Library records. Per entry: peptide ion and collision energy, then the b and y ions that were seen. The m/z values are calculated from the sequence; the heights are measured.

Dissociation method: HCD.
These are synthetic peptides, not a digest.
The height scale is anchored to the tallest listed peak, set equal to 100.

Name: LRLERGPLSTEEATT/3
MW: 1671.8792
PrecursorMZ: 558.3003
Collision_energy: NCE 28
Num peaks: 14
120.066 32 y(1)
221.113 17 y(2)
270.192 1 b(2)
292.150 1 y(3)
334.714 1 b(5) 2+
363.224 1 b(6) 2+
468.293 1 b(8) 2+
511.809 2 b(9) 2+
512.319 1 b(4)
562.333 4 b(10) 2+
626.854 22 b(11) 2+
691.375 74 b(12) 2+
726.894 100 b(13) 2+
777.418 47 b(14) 2+

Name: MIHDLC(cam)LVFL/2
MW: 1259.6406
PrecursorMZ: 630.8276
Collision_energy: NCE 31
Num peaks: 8
132.102 16 y(1)
279.170 100 y(2)
385.670 8 b(6) 2+
497.218 22 b(4)
610.302 29 b(5)
770.332 66 b(6)
883.416 79 b(7)
982.485 45 b(8)

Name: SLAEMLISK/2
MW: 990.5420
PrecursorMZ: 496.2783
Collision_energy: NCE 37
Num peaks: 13
147.113 19 y(1)
201.123 100 b(2)
234.145 75 y(2)
272.160 9 b(3)
347.229 52 y(3)
401.203 4 b(4)
460.313 24 y(4)
532.244 4 b(5)
591.353 33 y(5)
645.328 3 b(6)
720.396 25 y(6)
791.433 73 y(7)
904.517 2 y(8)

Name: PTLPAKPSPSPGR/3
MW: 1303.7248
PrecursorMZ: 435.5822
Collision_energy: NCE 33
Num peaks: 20
175.119 11 y(1)
199.108 26 b(2)
257.143 11 y(5) 2+
312.192 4 b(3)
329.193 9 y(3)
349.185 12 y(7) 2+
353.218 2 b(7) 2+
413.233 16 y(8) 2+
416.225 7 y(4)
448.751 3 y(9) 2+
480.282 3 b(5)
488.777 4 b(10) 2+
497.277 50 y(10) 2+
513.278 37 y(5)
553.819 14 y(11) 2+
600.310 15 y(6)
697.363 100 y(7)
825.458 4 y(8)
896.495 5 y(9)
993.548 6 y(10)

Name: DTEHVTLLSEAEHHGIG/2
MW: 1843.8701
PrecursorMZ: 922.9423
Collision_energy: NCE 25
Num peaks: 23
383.204 35 y(4)
483.183 81 b(4)
520.263 18 y(5)
582.252 90 b(5)
649.305 9 y(6)
683.299 26 b(6)
720.342 19 y(7)
750.384 60 y(14) 2+
796.384 23 b(7)
800.374 63 b(14) 2+
814.905 13 y(15) 2+
828.884 40 b(15) 2+
849.385 18 y(8)
865.429 34 y(16) 2+
885.426 100 b(16) 2+
909.468 44 b(8)
936.417 59 y(9)
996.500 13 b(9)
1049.501 37 y(10)
1162.585 27 y(11)
1263.633 68 y(12)
1325.622 16 b(12)
1362.701 19 y(13)

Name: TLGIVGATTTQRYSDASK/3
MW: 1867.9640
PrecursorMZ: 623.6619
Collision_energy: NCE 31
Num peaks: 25
147.113 87 y(1)
215.139 68 b(2)
234.145 24 y(2)
272.160 100 b(3)
305.182 37 y(3)
385.245 13 b(4)
484.313 3 b(5)
507.241 6 y(5)
528.259 2 y(9) 2+
578.783 4 y(10) 2+
629.307 11 y(11) 2+
664.826 10 y(12) 2+
670.304 4 y(6)
693.336 67 y(13) 2+
742.871 84 y(14) 2+
799.413 8 y(15) 2+
827.923 78 y(16) 2+
884.465 2 y(17) 2+
954.464 3 y(8)
1055.512 5 y(9)
1156.559 5 y(10)
1257.607 7 y(11)
1328.644 2 y(12)
1385.666 7 y(13)
1484.734 1 y(14)

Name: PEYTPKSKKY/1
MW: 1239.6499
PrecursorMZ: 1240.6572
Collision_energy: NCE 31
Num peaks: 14
227.103 16 b(2)
390.166 15 b(3)
438.271 6 y(3)
491.214 24 b(4)
525.303 11 y(4)
588.266 9 b(5)
716.361 14 b(6)
750.451 100 y(6)
803.393 22 b(7)
851.499 14 y(7)
931.488 52 b(8)
1014.562 17 y(8)
1059.583 58 b(9)
1143.604 4 y(9)

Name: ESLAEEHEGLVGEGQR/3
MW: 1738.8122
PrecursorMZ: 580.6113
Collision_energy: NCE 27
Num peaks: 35
175.119 2 y(1)
217.082 8 b(2)
245.124 1 y(4) 2+
273.635 5 y(5) 2+
303.178 1 y(2)
323.169 16 y(6) 2+
330.166 2 b(3)
360.199 20 y(3)
379.711 1 y(7) 2+
401.203 1 b(4)
472.743 1 y(9) 2+
489.242 12 y(4)
491.709 1 b(9) 2+
530.246 1 b(5)
541.273 13 y(10) 2+
546.263 100 y(5)
548.251 3 b(10) 2+
597.786 1 b(11) 2+
605.794 18 y(11) 2+
645.331 27 y(6)
659.288 1 b(6)
670.315 38 y(12) 2+
705.834 67 y(13) 2+
758.416 2 y(7)
762.376 27 y(14) 2+
796.347 1 b(7)
805.892 8 y(15) 2+
815.437 7 y(8)
925.390 1 b(8)
944.480 4 y(9)
982.411 1 b(9)
1081.538 1 y(10)
1095.495 3 b(10)
1194.564 1 b(11)
1210.581 1 y(11)

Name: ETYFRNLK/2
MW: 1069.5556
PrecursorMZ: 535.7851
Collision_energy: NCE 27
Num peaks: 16
147.113 63 y(1)
231.098 32 b(2)
260.197 15 y(2)
339.208 8 y(5) 2+
374.240 10 y(3)
394.161 6 b(3)
406.190 3 b(6) 2+
420.740 71 y(6) 2+
471.264 91 y(7) 2+
530.341 32 y(4)
677.409 69 y(5)
697.330 5 b(5)
811.373 26 b(6)
840.473 100 y(6)
924.457 61 b(7)
941.520 13 y(7)

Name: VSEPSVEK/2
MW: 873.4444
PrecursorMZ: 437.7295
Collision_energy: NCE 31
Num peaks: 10
147.113 17 y(1)
187.108 28 b(2)
276.155 11 y(2)
316.150 4 b(3)
375.224 7 y(3)
413.203 15 b(4)
462.256 10 y(4)
559.309 100 y(5)
688.351 26 y(6)
775.383 96 y(7)